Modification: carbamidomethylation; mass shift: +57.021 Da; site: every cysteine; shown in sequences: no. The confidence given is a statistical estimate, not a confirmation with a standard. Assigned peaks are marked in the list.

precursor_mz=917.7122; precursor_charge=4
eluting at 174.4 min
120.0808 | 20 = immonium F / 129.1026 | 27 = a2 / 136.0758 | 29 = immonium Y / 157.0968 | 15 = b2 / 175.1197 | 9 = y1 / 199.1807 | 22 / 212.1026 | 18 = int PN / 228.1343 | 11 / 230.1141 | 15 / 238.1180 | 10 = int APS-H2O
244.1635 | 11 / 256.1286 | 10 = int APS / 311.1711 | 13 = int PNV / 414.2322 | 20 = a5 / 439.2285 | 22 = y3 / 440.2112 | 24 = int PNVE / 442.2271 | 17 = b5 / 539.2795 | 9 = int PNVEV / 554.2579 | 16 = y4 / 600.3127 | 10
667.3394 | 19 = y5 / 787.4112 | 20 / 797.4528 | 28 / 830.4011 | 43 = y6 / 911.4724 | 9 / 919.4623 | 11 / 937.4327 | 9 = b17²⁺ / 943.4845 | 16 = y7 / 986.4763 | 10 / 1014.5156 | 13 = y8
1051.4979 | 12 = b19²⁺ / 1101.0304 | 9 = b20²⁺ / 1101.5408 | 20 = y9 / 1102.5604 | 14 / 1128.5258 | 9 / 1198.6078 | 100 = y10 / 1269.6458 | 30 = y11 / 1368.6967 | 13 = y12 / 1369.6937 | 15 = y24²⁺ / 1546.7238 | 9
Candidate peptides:
1. GVDGIIDFIN[+0.9840]KDCVDPNVEVVVAPSAIYLDYTR - uncertain
2. GVDGIIDFINKDCVDPN[+0.9840]VEVVVAPSAIYLDYTR - uncertain
3. GVDGIIDFINKDCVDPNVEVVVAPSAIYLDYTR picked at isotope +1 - outside chance
Protein: Triosephosphate isomerase (DPMN_130330, A0A9D4H4Y6) | Precursor neutral mass: 3666.820 Da

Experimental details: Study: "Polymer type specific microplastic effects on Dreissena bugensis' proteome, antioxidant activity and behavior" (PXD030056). The sample material stems from Dreissena rostriformis bugensis. Sample details: material: digestive gland. The proteins underwent trypsin digestion. Which instrument? Q Exactive HF-X.